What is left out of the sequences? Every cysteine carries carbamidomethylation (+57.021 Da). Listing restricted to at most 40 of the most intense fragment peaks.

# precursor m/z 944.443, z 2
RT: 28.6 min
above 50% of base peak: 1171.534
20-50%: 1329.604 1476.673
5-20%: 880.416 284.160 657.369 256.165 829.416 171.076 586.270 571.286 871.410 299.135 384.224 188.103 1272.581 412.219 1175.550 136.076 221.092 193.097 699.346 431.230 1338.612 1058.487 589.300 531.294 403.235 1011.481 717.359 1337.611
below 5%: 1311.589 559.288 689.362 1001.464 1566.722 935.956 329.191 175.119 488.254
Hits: {"GAP(ox)GIFGTP(ox)GGDGDSGLAGPR": 0.75, "something else": 0.25}
Precursor neutral mass: 1886.871 Da
Interpreted peaks: 175.119 (y1) | 329.191 (y3) | 657.369 (y7) | 829.416 (y9) | 1001.464 (y11) | 1058.487 (y12) | 1171.534 (y13) | 586.270 (y13++) | 1272.581 (y14) | 1329.604 (y15) | 1476.673 (y16) | 880.416 (y19++) | 299.135 (b4) | 412.219 (b5) | 559.288 (b6) | 717.359 (b8) | 1311.589 (y15-H2O) | 871.410 (y19-H2O++) | 699.346 (b8-H2O) | 384.224 (a5) | 531.294 (a6) | 689.362 (a8) | 171.076 (internal P(ox)G) | 284.160 (internal P(ox)GI) | 431.230 (internal P(ox)GIF) | 488.254 (internal P(ox)GIFG) | 589.300 (internal P(ox)GIFGT)

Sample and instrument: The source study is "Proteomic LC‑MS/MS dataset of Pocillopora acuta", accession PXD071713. Material from Pocillopora acuta was analysed. Sample details: material: whole larvae (pool of 10); time: planula larva. Cleaved with trypsin. Instrument: Q Exactive HF; fragmentation: HCD.